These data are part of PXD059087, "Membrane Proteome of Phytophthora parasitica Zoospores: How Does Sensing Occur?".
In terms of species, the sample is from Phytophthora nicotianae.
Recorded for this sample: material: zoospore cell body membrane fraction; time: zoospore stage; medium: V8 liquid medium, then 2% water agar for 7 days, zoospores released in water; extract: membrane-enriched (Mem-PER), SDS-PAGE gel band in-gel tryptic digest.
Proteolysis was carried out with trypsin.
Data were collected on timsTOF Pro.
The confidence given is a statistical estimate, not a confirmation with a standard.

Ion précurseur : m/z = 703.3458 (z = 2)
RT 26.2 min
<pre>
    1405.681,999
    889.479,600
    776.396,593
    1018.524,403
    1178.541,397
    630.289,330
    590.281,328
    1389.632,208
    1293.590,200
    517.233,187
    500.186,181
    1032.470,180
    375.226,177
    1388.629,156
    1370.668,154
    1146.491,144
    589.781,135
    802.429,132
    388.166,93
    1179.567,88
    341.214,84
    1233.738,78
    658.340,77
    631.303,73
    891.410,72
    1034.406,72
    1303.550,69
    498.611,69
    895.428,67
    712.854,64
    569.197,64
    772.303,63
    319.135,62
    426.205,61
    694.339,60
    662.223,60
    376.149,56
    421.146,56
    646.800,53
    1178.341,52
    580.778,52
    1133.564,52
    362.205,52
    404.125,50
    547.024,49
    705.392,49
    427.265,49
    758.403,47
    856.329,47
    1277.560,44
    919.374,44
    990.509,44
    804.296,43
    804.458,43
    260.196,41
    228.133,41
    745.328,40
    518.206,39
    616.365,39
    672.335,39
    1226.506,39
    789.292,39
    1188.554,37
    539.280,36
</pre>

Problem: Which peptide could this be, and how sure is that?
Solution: LNC(+57.02)EIC(+57.02)QLDIK
Estimated confidence: 0.99

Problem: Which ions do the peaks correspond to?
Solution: [(1405.681, "precursor"), (889.479, "y7"), (776.396, "y6"), (1018.524, "y8"), (1178.541, "y9"), (630.289, "b5"), (500.186, "b4-17"), (375.226, "y3"), (1146.491, "b9"), (589.781, "y9^2"), (388.166, "b3"), (772.303, "b6-18"), (694.339, "precursor-18^2"), (646.800, "y10^2"), (580.778, "y9-18^2"), (404.125, "internal NC(+57.02)E"), (260.196, "y2"), (228.133, "b2"), (616.365, "y5")]

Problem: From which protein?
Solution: 1,3-beta-glucan synthase (L915_13679, W2GER1), residues 543 to 553; number of other genes with the same peptide: 4.

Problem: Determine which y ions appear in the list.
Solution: y2, y3, y5, y6, y7, y8, y9 and y10.

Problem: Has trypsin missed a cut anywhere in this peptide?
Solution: The peptide contains none.